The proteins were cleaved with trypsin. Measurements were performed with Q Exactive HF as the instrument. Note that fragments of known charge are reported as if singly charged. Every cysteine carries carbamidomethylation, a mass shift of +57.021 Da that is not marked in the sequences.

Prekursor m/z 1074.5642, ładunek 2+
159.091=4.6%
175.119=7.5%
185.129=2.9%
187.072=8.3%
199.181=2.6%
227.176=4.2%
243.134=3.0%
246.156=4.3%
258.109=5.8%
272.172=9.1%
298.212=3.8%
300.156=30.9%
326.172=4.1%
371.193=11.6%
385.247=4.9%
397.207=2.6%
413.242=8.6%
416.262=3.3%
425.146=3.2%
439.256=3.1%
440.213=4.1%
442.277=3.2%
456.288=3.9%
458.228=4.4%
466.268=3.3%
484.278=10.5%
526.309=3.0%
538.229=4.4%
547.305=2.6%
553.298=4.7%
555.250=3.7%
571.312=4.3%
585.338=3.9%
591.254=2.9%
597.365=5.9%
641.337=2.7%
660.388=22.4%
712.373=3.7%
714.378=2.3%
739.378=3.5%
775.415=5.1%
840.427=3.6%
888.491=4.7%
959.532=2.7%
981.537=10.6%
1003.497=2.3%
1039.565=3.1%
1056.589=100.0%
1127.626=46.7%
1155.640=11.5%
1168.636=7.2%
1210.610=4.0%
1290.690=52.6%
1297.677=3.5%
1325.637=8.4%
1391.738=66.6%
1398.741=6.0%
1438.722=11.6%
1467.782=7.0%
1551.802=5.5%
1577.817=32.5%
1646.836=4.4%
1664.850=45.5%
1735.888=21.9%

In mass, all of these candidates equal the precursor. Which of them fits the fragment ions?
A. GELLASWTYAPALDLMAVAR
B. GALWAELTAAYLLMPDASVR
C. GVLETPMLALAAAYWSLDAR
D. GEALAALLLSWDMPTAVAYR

Answer A: GELLASWTYAPALDLMAVAR. Tally of matched b and y ions: 21 for A, 1 for B, 3 for C and 5 for D.

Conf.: 0.99
Annotation: 1056.59: y10; 1391.74: y13; 1290.69: y12; 1127.63: y11; 1664.85: y15; 1577.82: y14; 300.16: b3; 660.39: y6; 1735.89: y16; 981.54: y18++; 484.28: b5; 413.24: b4; 187.07: b2; 175.12: y1; 775.42: y7; 385.25: a4; 888.49: y8; 553.30: b6-H2O; 159.09: immonium W; 1646.84: y15-H2O; 538.23: internal-SWTY; 571.31: b6; 246.16: y2; 227.18: internal-LL; 298.21: internal-LLA; 840.43: b8-H2O; 739.38: b7-H2O; 416.26: y4; 466.27: b5-H2O; 1039.57: y10-NH3; 243.13: internal-EL; 185.13: internal-LA; 641.34: internal-PALDLM; 959.53: y9; 397.21: internal-PALD; 547.31: y5; 199.18: internal-LL-CO; 1003.50: b9-H2O